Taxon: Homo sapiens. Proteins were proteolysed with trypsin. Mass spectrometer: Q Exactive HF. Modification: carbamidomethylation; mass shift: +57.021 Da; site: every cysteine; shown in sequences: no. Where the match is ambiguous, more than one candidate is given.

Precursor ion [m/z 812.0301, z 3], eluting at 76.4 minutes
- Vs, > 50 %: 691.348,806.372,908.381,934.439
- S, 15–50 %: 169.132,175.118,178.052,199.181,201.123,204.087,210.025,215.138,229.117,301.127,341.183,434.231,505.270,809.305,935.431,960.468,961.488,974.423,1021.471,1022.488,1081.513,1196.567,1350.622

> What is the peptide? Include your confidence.
HYYESEVLAM[+15.9949]NFQDWATASR [near certain]

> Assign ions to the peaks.
  175.118 y1
  201.123 internal-EV-CO
  229.117 internal-EV
  301.127 b2
  434.231 y4
  505.270 y5
  691.348 y6
  806.372 y7
  809.305 b6
  908.381 b7
  934.439 y8
  1021.471 b8
  1081.513 y9

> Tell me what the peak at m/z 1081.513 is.
The signal at m/z 1081.513 is annotated y9: the last 9 residues (FQDWATASR), charge 1+.

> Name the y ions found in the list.
y1, y4, y5, y6, y7, y8 and y9.